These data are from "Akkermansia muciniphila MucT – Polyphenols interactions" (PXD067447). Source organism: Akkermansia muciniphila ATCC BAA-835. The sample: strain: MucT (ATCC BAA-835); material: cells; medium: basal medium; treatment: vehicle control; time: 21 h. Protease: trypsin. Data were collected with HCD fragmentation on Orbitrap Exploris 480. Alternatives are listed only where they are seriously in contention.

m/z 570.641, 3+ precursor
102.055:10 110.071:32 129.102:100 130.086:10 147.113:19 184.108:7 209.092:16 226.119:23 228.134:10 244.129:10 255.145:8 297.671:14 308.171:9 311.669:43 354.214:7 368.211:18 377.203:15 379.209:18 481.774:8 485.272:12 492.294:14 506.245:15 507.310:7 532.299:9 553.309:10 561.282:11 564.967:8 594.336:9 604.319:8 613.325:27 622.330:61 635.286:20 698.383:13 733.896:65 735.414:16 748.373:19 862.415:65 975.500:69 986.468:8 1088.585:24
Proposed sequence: DKAGIHIINLEETEK
Est. probability: 0.99
Not ruled out: nothing close
PTMs: none | Elemental formula: C74H124N20O26 | Monoisotopic mass: 1708.8996 Da | Bonds covered: 12 of 14 | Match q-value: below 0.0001 | Protein: Small ribosomal subunit protein uS2 (rpsB, B2UPX6) | Protein positions: 34-48 | Protein's organism: Akkermansia muciniphila | Precursor neutral mass: 1708.901 Da
Peak annotations: 129.102 y1-H2O, 975.500 y8, 862.415 y7, 733.896 y13++, 622.330 b6, 311.669 b6++, 110.071 imm(H), 613.325 y10++, 1088.585 y9, 226.119 b2-H2O, 635.286 y5, 147.113 y1, 748.373 y6, 368.211 b7++, 379.209 internal AGIH, 735.414 b7, 377.203 y3, 506.245 y4, 698.383 y12++, 485.272 b5, 228.134 internal IN, 130.086 y1-NH3, 102.055 imm(E), 244.129 b2, 594.336 a6, 308.171 internal GIH, 532.299 y14+++, 564.967 precursor-NH3+++, 481.774 b9++, 604.319 b6-H2O